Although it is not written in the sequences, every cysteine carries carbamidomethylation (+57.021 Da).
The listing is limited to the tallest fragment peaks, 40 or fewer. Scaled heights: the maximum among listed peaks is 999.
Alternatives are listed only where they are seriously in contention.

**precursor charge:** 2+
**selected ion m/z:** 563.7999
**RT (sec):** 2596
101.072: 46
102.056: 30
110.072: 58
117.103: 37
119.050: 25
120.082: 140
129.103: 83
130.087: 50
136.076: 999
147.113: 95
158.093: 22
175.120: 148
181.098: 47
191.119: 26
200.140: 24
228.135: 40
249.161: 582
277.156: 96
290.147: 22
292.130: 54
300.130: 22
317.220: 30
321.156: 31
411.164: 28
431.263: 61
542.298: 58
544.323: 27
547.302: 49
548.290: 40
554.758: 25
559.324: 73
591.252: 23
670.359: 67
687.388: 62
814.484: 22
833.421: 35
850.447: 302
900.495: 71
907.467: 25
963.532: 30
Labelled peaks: 147.113 = y1, 317.220 = y3, 431.263 = y4, 559.324 = y5, 687.388 = y6, 850.447 = y7, 963.532 = y8, 277.156 = b2, 129.103 = y1-H2O, 130.087 = y1-NH3, 542.298 = y5-NH3, 670.359 = y6-NH3, 833.421 = y7-NH3, 249.161 = a2, 292.130 = internal-YQ, 300.130 = internal-QNG, 101.072 = imm Q, 136.076 = imm Y
Putative peptide: YIYQQNGIK, probability 0.99
Modified residues: none | Formula: C52H79N13O15 | Calculated mass: 1125.5819 Da | Error: +3.0 ppm | Explained intensity: 74% | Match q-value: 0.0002 | Measured neutral mass: 1125.585 Da

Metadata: The sample derives from Candida albicans. Sample details: material: isolated mitochondria; extract: FASP trypsin digest. The digest was prepared with trypsin. Spectra were acquired by HCD fragmentation; the instrument was LTQ Orbitrap Elite.